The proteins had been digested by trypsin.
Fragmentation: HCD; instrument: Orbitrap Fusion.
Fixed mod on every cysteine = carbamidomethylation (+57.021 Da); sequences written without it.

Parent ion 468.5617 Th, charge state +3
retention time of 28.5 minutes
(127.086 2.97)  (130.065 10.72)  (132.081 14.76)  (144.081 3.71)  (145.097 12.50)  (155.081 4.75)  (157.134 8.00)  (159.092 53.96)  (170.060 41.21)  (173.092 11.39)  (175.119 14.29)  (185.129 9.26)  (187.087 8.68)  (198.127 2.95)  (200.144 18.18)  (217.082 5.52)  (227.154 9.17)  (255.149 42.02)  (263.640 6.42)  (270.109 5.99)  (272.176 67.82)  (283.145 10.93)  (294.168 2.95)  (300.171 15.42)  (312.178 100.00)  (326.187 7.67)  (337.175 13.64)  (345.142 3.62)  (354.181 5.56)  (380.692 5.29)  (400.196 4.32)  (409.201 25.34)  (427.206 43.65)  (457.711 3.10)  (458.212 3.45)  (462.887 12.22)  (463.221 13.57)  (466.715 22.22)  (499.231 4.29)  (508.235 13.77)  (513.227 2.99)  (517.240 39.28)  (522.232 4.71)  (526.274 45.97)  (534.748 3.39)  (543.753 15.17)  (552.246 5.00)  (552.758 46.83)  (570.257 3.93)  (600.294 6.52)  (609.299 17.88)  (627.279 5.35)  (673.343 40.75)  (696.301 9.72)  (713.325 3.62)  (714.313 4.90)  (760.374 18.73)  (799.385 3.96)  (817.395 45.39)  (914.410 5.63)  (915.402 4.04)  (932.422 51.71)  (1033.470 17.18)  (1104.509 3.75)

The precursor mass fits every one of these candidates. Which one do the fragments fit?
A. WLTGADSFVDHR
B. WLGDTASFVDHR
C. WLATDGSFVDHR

C, peptide WLATDGSFVDHR. Ion types: b and y; matched: 13 for A, 13 for B and 19 for C.

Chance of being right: 0.99
Assignments: 175.119 is y1; 312.178 is y2; 427.206 is y3; 526.274 is y4; 263.640 is y4++; 673.343 is y5; 337.175 is y5++; 760.374 is y6; 380.692 is y6++; 817.395 is y7; 409.201 is y7++; 932.422 is y8; 466.715 is y8++; 1033.470 is y9; 517.240 is y9++; 1104.509 is y10; 552.758 is y10++; 609.299 is y11++; 300.171 is b2; 294.168 is y2-H2O; 799.385 is y7-H2O; 400.196 is y7-H2O++; 914.410 is y8-H2O; 915.402 is y8-NH3; 457.711 is y8-H2O++; 508.235 is y9-H2O++; 543.753 is y10-H2O++; 600.294 is y11-H2O++; 713.325 is b7-H2O; 272.176 is a2; 462.887 is prec-NH3+++; 145.097 is AT-CO internal; 155.081 is AT-H2O internal; 157.134 is LA-CO internal; 173.092 is AT internal; 185.129 is LA internal; 217.082 is TD internal; 345.142 is ATDG internal; 499.231 is FVDH internal; 159.092 is imm. W; 458.212 is y8-H2O++ iso1; 463.221 is prec-NH3+++ iso1